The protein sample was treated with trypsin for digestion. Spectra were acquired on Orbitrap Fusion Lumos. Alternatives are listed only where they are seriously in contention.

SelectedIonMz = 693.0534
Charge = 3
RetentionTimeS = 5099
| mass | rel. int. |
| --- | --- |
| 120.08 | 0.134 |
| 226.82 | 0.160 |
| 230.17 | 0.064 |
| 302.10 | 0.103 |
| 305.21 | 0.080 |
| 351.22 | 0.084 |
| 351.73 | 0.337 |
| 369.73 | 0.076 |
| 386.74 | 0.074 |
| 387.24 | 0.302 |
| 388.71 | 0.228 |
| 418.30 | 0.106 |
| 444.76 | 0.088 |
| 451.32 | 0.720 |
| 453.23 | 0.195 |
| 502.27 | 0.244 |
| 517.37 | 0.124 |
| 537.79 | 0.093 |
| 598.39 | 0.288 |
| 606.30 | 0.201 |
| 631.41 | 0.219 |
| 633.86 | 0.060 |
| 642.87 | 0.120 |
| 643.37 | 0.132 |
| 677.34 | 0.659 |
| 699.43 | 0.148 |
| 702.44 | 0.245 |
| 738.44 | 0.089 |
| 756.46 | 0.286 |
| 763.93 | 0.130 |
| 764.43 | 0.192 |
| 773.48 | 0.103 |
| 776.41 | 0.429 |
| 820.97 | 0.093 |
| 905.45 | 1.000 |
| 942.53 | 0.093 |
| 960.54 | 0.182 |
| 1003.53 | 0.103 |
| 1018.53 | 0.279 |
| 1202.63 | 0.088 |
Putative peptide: [+304.2071]-EGDAVQ[+0.9840]LVGFGTFK[+304.2071]
Est. probability: 99%
Calculated monoisotopic mass: 2076.1389 Da; Error: -0.2 ppm; Backbone bonds with an ion: 10 of 13; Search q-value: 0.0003
Peak assignments:
ion	m/z
b6	905.45
y1	451.32
b4	677.34
b5	776.41
y2	598.39
y4	756.46
b7	1018.53
b3	606.30
y6	960.54
y3	699.43
F immonium	120.08
y6-H2O	942.53
y4-H2O	738.44
whole tag	305.21
y4-H2O^2+	369.73